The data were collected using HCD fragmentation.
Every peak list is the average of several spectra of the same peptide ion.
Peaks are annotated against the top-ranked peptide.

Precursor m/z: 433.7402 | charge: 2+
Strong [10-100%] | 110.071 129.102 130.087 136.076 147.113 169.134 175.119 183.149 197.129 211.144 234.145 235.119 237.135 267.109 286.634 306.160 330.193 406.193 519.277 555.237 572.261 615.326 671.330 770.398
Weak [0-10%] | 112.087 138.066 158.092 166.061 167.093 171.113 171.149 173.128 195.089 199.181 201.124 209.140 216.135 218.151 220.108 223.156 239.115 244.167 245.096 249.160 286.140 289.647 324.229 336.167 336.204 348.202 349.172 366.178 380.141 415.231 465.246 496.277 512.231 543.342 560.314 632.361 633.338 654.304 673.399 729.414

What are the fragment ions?
110.071 imm H, 129.102 y1-18, 130.087 y1-17, 147.113 y1, 195.089 y4-17^2+, 216.135 y2-18, 234.145 y2, 235.119 b2, 286.140 internal IGD, 324.229 internal PII, 330.193 b3-18, 348.202 b3, 349.172 y3, 406.193 y4, 496.277 internal PIIGD, 519.277 y5, 615.326 b6-18, 632.361 y6, 633.338 b6, 729.414 y7

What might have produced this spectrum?
HPIIGDSK
Est. probability: 99%